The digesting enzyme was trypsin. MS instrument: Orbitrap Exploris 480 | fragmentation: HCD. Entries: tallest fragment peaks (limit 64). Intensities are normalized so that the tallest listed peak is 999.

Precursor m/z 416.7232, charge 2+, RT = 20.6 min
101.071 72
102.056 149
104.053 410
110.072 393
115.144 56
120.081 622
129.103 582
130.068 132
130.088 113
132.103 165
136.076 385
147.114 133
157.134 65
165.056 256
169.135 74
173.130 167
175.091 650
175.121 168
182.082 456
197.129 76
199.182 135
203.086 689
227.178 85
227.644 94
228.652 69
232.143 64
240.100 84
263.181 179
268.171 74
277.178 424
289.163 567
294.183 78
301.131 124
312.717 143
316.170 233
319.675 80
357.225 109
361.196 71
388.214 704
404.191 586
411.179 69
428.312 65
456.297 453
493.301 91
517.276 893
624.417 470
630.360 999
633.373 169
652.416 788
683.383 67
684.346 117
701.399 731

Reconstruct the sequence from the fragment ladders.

Precursor m/z 416.7232, charge 2+, neutral mass 831.432 Da.

y series, read from the C-terminus, beginning at water plus a proton (19.018):
y1 175.121: +156.103 = R
y2 232.143: +57.022 = G
y3 289.163: +57.020 = G
y4 404.191: +115.028 = D
y5 517.276: +113.085 = L/I
y6 630.360: +113.084 = L/I
y7 701.399: +71.039 = A
From the final y ion to the whole peptide (MH+): 131.04 = M

From the N-terminus, the b series, with one proton (1.007) as its origin:
b2 203.086: +202.079 = tentatively A + M, or C + V, or D + S, or T + T, order unknown
b3 316.170: +113.084 = L/I

The peptide in the match is MALLDGGR, at 831.427 Da by calculation. Note that the steps do not separate L from I.

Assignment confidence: high
Assignments: {"630.360": "y6", "517.276": "y5", "701.399": "y7", "203.086": "b2", "175.091": "a2", "404.191": "y4", "289.163": "y3", "104.053": "imm(M)", "316.170": "b3", "175.121": "y1", "199.182": "internal LL-CO", "227.178": "internal LL", "683.383": "y7-H2O", "232.143": "y2"}